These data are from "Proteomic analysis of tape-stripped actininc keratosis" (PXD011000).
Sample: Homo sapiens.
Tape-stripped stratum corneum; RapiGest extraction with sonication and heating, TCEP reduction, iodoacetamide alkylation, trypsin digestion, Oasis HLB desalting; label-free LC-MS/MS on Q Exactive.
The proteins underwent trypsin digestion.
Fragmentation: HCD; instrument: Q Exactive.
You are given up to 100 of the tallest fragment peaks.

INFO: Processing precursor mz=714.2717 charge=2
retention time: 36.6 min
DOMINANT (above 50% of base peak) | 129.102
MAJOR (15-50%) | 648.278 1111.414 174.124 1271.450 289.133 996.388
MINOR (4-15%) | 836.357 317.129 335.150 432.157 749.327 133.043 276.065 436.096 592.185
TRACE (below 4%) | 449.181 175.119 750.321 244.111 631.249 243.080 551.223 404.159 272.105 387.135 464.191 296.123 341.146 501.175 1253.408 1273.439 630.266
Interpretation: [+57.0215]-VC[+57.0215]DC[+57.0215]STPSEC[+57.0215]R [highly likely]
From protein: Desmocollin-1 (DSC1, Q08554)
Protein positions: 664-674
Precursor neutral mass: 1426.529 Da
What each peak is: a1 129.102, y5 648.278, y9 1111.414, y10 1271.450, a2 289.133, y8 996.388, y7 836.357, b2 317.129, y2 335.150, b3 432.157, y6 749.327, immonium C(cam) 133.043, internal C[+57.0215]D 276.065, internal C[+57.0215]DC[+57.0215] 436.096, b4 592.185, y1 175.119, y5-NH3 631.249, y4 551.223, a3 404.159, y3 464.191, y5-H2O 630.266